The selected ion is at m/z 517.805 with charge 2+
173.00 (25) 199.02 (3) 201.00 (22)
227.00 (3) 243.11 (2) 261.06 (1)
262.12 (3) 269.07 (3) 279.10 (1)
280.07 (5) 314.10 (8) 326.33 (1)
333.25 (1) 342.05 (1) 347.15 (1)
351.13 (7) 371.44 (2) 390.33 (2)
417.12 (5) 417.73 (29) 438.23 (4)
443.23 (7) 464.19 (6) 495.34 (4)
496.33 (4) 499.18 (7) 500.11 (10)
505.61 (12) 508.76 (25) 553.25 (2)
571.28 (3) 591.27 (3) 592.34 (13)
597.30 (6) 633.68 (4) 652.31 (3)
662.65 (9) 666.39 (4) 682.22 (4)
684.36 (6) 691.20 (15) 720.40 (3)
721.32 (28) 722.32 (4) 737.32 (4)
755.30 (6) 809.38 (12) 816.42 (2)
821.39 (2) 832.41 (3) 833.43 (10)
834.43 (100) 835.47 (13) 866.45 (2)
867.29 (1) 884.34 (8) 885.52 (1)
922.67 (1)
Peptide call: SILEQLAEK(+4) - 0.99
Calculated mass: 1033.5957 Da
Explained intensity: 70%
Backbone bonds with an ion: 7 of 8
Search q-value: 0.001
Source protein: Multifunctional protein CAD (CAD, P27708)
Location: 1379-1387
Organism: Homo sapiens
Interpreted peaks: 173.00: a2 | 201.00: b2 | 262.12: y2-H2O | 280.07: y2 | 314.10: b3 | 351.13: y3 | 417.73: y7++ | 443.23: b4 | 464.19: y4 | 508.76: prec-H2O++ | 553.25: b5-H2O | 571.28: b5 | 592.34: y5 | 666.39: b6-H2O | 684.36: b6 | 721.32: y6 | 722.32: y6 M+1 | 737.32: b7-H2O | 755.30: b7 | 816.42: y7-H2O | 834.43: y7 | 835.47: y7 M+1 | 866.45: b8-H2O | 884.34: b8 | 885.52: b8 M+1

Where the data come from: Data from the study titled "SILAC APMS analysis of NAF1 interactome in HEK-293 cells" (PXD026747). Taxonomy: Homo sapiens. The sample: strain: Flp-In T-REx 293; material: cells; time: 3 h induction. enzyme=trypsin. Run on LTQ Orbitrap Elite. Fragment m/z values are accurate only to about 0.5.